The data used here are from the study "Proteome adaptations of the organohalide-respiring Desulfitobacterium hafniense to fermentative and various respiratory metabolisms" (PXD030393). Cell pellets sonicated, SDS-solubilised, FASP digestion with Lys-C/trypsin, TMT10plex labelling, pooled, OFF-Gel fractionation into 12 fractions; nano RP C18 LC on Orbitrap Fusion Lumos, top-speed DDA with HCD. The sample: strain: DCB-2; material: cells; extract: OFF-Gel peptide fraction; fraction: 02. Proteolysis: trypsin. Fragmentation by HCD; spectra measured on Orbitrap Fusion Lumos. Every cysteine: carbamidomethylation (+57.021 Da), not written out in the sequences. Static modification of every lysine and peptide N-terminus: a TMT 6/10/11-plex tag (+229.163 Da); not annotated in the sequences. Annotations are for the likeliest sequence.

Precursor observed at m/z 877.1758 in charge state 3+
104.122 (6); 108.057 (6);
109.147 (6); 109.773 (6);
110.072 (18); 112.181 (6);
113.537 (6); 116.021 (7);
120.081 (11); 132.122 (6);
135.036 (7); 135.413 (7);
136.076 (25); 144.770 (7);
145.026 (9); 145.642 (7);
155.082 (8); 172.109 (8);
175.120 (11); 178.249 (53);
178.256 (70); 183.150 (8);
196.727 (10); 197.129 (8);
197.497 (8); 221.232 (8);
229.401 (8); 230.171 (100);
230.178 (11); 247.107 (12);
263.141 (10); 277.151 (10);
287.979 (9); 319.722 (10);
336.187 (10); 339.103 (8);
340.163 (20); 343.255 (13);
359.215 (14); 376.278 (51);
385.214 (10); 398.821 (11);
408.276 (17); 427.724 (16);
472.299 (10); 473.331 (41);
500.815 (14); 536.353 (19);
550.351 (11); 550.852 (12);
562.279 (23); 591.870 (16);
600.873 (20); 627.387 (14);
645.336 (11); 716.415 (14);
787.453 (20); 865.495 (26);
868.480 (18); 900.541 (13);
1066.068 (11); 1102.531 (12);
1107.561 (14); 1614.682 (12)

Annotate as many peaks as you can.
376.278 is y1+, 473.331 is y2+, 716.415 is y4+, 787.453 is y5+, 900.541 is y6+, 343.255 is b1+, 408.276 is b3++, 472.299 is b5++, 500.815 is b6++, 550.351 is b7++, 600.873 is b8++, 865.495 is b13++, 591.870 is b8-H2O++, 627.387 is b9-H2O++, 230.171 is whole tag, 550.852 is b7++ 13C

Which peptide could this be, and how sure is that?
LKDGAGVTATELDIAENPK
Probability: 99%

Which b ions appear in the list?
b1, b3, b5, b6, b7, b8 and b13.

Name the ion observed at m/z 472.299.
The peak at m/z 472.299 is assigned to b5++, which represents the first 5 residues (LKDGA), charge 2+.